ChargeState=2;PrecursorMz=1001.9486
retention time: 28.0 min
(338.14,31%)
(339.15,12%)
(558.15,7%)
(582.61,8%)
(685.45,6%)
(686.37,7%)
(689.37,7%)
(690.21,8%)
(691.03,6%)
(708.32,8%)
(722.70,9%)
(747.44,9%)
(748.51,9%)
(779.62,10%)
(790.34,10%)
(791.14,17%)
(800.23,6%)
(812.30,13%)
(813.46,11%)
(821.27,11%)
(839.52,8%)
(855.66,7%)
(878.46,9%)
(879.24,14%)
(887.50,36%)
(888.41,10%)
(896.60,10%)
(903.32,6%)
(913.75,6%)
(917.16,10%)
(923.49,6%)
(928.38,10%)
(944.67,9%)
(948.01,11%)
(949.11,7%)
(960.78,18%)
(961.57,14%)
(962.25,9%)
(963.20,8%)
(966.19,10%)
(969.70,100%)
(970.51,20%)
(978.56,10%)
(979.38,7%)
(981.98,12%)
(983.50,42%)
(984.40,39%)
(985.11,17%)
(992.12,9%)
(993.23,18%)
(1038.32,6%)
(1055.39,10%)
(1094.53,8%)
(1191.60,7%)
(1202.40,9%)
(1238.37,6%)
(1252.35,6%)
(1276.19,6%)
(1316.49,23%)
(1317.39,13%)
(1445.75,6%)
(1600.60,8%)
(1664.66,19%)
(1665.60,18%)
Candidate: LDSELKNM[+15.9949]QDMVEDYR at M+1 (prob. 0.90)
Elemental formula: C82H132N22O32S2; Calculated monoisotopic mass: 2000.8819 Da; Residues the ladder does not order: L1-D2, S3-E4, Q9-D10, M11-D14, Y15-R16
Assignments:
* 887.50 = y14^2
* 338.14 = y2
* 1316.49 = y10
* 1664.66 = b14
* 1665.60 = b14+i
* 993.23 = precursor-17^2
* 812.30 = y6
* 1317.39 = y10+i
* 779.62 = y12^2
* 1055.39 = y8
* 722.70 = y11^2
* 878.46 = y14-18^2
* 1202.40 = y9
* 558.15 = b5
* 686.37 = b6
* 1038.32 = y8-17
* 800.23 = b7

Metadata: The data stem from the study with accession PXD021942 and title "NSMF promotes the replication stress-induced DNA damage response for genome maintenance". Taxon: Homo sapiens. Experimental condition: strain: HEK293T; material: cell lysate; extract: FLAG-M2 immunoprecipitation, in-gel digest. The peptides come from proteins digested with trypsin. Note that the data were acquired on Orbitrap Fusion Lumos with CID fragmentation. Fragment masses are of low resolution, good to about 0.5 m/z.